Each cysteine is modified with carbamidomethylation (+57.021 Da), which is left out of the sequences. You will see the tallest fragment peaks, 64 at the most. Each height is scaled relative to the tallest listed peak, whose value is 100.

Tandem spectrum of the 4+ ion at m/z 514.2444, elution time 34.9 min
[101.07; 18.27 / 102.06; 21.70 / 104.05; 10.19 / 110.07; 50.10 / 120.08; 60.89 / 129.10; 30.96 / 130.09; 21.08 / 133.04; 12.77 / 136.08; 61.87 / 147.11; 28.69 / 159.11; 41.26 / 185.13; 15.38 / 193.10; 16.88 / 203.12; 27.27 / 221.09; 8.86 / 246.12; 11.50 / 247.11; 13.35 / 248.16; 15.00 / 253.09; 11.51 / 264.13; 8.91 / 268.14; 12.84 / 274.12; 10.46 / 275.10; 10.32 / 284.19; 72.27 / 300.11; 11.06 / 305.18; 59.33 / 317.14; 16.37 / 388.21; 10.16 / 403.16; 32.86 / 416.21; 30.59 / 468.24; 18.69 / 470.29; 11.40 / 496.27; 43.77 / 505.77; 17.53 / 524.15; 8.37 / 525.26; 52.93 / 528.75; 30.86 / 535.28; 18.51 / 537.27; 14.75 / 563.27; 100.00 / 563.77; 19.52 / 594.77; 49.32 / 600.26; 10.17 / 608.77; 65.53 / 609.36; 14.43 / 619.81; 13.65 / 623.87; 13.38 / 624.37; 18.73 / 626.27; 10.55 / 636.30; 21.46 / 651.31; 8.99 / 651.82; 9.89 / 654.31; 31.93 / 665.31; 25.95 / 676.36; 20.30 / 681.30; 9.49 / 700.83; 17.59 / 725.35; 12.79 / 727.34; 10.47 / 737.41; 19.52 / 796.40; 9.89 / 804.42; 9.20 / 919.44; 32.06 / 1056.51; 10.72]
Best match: CRVFLQDHCLAEGYGTK (prob. 99%)
Chemical formula: C88H136N26O27S2
Theoretical neutral mass: 2052.9510 Da
Explained intensity: 64%
Bonds covered: 15 of 16
Taxon: Homo sapiens
Neutral mass: 2052.948 Da
Residues whose order the peaks leave open: C1-R2
Peaks accounted for: 563.27 b4, 608.77 b9^2, 136.08 immonium Y, 120.08 immonium F, 305.18 y3, 525.26 y5, 110.07 immonium H, 919.44 b7, 654.31 y6, 129.10 y1-18, 528.75 b8^2, 416.21 b3, 147.11 y1, 665.31 b10^2, 102.06 immonium E, 636.30 y6-18, 130.09 y1-17, 676.36 b5, 468.24 y4, 535.28 a4, 101.07 immonium Q, 700.83 b11^2, 193.10 int GY-28, 317.14 b2, 185.13 int LA, 248.16 y2, 725.35 y7, 133.04 a1, 253.09 int DH, 300.11 b2-17, 1056.51 b8, 600.26 b9-17^2, 388.21 a3, 804.42 b6, 221.09 int GY

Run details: The sample under study is from Homo sapiens. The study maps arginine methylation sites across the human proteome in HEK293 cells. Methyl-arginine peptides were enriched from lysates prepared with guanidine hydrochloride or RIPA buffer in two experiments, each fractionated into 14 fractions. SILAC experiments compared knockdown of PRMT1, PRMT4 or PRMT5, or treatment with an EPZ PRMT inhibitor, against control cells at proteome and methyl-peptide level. Proteolysis: trypsin. Acquired with HCD fragmentation.